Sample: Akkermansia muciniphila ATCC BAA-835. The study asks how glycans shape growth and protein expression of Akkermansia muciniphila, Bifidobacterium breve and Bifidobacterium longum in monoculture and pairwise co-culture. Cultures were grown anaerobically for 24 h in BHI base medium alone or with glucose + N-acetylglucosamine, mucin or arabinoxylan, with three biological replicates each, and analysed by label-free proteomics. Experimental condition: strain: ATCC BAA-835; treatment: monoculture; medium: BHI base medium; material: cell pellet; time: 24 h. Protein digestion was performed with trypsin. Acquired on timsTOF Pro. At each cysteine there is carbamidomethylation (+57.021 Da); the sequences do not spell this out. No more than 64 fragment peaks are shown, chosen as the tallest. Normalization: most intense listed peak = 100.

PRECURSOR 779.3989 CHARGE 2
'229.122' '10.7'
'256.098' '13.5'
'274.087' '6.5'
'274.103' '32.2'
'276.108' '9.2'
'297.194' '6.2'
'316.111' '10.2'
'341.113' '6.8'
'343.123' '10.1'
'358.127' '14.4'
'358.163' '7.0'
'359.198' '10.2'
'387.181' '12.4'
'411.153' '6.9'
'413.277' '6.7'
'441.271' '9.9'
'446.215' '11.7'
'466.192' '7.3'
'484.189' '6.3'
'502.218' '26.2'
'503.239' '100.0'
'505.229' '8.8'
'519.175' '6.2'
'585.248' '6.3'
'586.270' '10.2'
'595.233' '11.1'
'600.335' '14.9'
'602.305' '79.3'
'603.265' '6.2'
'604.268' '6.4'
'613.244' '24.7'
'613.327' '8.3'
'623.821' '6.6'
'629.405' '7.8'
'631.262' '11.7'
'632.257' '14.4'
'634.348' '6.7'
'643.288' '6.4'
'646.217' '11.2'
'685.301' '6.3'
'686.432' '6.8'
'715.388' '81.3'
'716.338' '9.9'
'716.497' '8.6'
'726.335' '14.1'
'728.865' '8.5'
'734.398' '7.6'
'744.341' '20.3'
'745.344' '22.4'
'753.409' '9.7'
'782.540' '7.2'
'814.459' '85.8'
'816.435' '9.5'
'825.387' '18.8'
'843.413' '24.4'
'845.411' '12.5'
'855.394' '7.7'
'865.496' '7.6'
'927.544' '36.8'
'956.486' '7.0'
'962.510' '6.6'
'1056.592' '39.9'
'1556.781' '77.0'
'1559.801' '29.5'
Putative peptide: TGDIDELVLVGGMT[-18.0106]R, probability 85%; else another sequence or form, probability 15%
Molecular formula: C66H112N18O23S
Calculated monoisotopic mass: 1556.7868 Da
Intensity explained: 58%
Protein: Chaperone protein DnaK (dnaK, B2UKV6)
Organism: Akkermansia muciniphila
Precursor neutral mass: 1556.783 Da
Fragment annotation:
274.103  b3
358.163  IDE internal
387.181  b4
446.215  y4
502.218  b5
503.239  y5
602.305  y6
603.265  a6
613.244  b6-H2O
631.262  b6
634.348  y12-NH3++
715.388  y7
726.335  b7-H2O
728.865  y14++
744.341  b7
814.459  y8
825.387  b8-H2O
843.413  b8
927.544  y9
956.486  b9
1056.592  y10